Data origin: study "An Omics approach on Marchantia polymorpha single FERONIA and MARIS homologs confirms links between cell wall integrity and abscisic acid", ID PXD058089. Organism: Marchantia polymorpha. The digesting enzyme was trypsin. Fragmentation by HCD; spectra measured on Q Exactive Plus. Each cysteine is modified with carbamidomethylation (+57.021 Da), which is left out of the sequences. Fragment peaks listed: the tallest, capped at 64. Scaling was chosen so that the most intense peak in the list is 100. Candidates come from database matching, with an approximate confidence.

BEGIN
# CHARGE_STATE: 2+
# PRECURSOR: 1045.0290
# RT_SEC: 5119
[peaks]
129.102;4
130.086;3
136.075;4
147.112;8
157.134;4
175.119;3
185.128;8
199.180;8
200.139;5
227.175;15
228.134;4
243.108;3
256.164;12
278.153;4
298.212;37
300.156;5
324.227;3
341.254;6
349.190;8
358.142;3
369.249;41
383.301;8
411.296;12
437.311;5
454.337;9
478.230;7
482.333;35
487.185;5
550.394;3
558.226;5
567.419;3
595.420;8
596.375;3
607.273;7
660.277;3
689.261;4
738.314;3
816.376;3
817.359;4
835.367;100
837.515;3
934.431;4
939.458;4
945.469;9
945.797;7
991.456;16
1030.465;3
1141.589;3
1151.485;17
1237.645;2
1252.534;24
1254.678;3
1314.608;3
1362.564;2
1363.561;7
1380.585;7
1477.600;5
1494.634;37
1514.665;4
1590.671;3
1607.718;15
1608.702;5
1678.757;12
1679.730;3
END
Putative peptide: LIALAINQTCGVPMEEAMK (confidence 0.99)
Elemental formula: C89H153N23O28S3 | Matched intensity: 85% | Bonds covered: 17 of 18 | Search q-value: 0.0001
Peaks accounted for: y1 147.112, y2 278.153, y3 349.190, y4 478.230, y5 607.273, y6 738.314, y7 835.367, y8 934.431, y9 991.456, y10 1151.485, y11 1252.534, y12 1380.585, y13 1494.634, y14 1607.718, y15 1678.757, b2 227.175, b3 298.212, b4 411.296, b5 482.333, b6 595.420, b8 837.515, b12 1254.678, y1-H2O 129.102, y1-NH3 130.086, y7-H2O 817.359, y12-NH3 1363.561, y13-NH3 1477.600, a2 199.180, a4 383.301, a5 454.337, a6 567.419, int(IA-CO) 157.134, int(IA) 185.128, int(IN-CO) 200.139, int(IN) 228.134, int(NQ) 243.108, int(ALA) 256.164, int(PME) 358.142, int(IALA) 369.249, int(PMEE) 487.185, int(PMEEAM) 689.261